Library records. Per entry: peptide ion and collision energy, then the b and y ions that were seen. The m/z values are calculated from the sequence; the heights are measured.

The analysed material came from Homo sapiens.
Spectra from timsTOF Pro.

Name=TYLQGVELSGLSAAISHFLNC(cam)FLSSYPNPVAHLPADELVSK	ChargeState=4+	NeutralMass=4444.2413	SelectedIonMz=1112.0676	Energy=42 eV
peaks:
265.118 / 95.6 b2
378.202 / 88.5 b3
446.297 / 38.9 y4
506.261 / 96.5 b4
563.282 / 50.4 b5
662.351 / 100.0 b6
791.393 / 69.0 b7
858.457 / 32.7 y8
904.477 / 51.3 b8
918.978 / 64.6 y17++
991.509 / 74.3 b9
1051.549 / 77.9 b20++
1092.570 / 31.0 y20++
1131.565 / 8.0 b21++
1172.586 / 8.0 y21++
1205.099 / 8.0 b22++
1286.149 / 80.5 y23++

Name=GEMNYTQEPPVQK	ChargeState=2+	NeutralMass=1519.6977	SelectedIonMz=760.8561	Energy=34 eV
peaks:
275.171 / 58.5 y2
471.293 / 31.6 y4
568.345 / 52.6 y5
595.218 / 65.8 b5
696.266 / 46.0 b6
697.388 / 5.9 y6
824.324 / 25.7 b7
825.446 / 66.5 y7
926.494 / 49.3 y8
953.367 / 13.8 b8
1089.557 / 100.0 y9
1246.541 / 19.1 b11

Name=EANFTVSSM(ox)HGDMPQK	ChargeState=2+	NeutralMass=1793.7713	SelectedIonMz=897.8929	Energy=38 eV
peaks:
315.130 / 66.5 b3
372.224 / 100.0 y3
462.198 / 58.3 b4
503.265 / 26.4 y4
563.246 / 41.7 b5
662.314 / 49.4 b6
749.346 / 14.8 b7
812.372 / 34.1 y7
1046.439 / 26.9 y9
1133.471 / 5.5 y10
1232.540 / 6.0 y11
1333.588 / 22.5 y12

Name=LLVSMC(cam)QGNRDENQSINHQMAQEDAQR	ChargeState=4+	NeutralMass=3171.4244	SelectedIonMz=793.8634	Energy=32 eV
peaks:
227.175 / 74.5 b2
326.244 / 33.3 b3
374.215 / 41.2 y3
413.276 / 52.3 b4
538.743 / 100.0 y9++
544.316 / 52.9 b5
580.289 / 90.2 b10++
607.273 / 68.0 y10++
618.284 / 24.8 y5
664.294 / 69.3 y11++
746.343 / 22.2 y6
759.345 / 38.6 b13++
764.352 / 63.4 y13++
885.403 / 96.1 y15++
948.420 / 41.2 y8
1076.479 / 46.4 y9

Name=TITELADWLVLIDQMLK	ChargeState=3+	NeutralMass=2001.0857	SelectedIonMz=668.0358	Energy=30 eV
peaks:
480.283 / 96.6 y8++
629.350 / 71.8 b6
634.323 / 91.5 y5
747.407 / 100.0 y6
860.491 / 70.9 y7